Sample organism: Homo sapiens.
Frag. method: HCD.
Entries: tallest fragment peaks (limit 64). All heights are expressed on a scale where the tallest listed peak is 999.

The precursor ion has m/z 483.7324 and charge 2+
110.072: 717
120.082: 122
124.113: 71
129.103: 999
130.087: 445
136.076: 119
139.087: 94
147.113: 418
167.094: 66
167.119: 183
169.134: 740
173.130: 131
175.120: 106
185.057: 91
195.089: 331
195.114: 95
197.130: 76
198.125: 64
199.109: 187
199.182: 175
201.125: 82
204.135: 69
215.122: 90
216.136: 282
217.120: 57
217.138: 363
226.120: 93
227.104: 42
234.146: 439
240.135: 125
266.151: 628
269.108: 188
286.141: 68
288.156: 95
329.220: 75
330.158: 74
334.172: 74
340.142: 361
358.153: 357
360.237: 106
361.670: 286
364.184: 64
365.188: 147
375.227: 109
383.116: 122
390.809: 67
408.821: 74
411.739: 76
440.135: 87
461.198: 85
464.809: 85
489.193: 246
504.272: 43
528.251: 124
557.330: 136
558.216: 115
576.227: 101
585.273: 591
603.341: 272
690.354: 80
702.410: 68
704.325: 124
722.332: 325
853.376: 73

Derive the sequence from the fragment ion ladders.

The precursor m/z of 483.7324 at charge 2+ translates to a neutral mass of 965.450 Da.

From a start of water plus a proton (19.018), the y ions read from the C-terminal end:
y1 147.113: +128.095 = K
y2 234.146: +87.033 = S
y3 365.188: +131.042 = M
y4 528.251: +163.063 = Y
y5 585.273: +57.022 = G
y6 722.332: +137.059 = H
y7 853.376: +131.044 = M
End of the y ladder to MH+: 113.08 = L/I

IMHGYMSK, calculated mass 965.446 Da, is the peptide that was matched. Telling L from I takes more than these masses.

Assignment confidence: secure
Fragment assignments: {"immonium H": 110.072, "y1-18": 129.103, "y1-17": 130.087, "immonium Y": 136.076, "y1": 147.113, "y2-18": 216.136, "y2-17": 217.120, "a2": 217.138, "y2": 234.146, "internal HGY": 358.153, "y6^2": 361.670, "b3-18": 364.184, "y3": 365.188, "internal MHGY": 489.193, "y4": 528.251, "y5": 585.273, "y6-18": 704.325, "y6": 722.332, "y7": 853.376}